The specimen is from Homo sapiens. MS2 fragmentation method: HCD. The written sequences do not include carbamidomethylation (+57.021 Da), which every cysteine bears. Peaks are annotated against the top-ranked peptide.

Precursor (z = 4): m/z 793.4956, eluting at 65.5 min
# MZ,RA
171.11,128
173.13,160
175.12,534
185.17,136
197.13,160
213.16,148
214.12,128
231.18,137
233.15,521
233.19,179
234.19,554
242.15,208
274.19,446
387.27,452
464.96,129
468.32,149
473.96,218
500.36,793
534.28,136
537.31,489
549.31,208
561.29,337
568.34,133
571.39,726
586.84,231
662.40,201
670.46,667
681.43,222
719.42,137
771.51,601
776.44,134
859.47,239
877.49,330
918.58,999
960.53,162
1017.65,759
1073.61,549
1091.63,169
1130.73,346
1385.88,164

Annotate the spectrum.
internal LG (171.11), y1 (175.12), internal VL-28 (185.17), internal VL (213.16), internal VGG (214.12), b2 (242.15), y2 (274.19), y3 (387.27), y4 (500.36), b11-18^2 (537.31), b5 (549.31), y5 (571.39), b12-18^2 (586.84), b6 (662.40), y6 (670.46), b7 (719.42), y7 (771.51), b8 (776.44), b9-18 (859.47), b9 (877.49), y8 (918.58), y9 (1017.65), b11-18 (1073.61), b11 (1091.63), y10 (1130.73), y13 (1385.88)

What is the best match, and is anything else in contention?
LQAHVLGGTLTVAVGGVLVAALLVFTVALLVR (confidence 90%)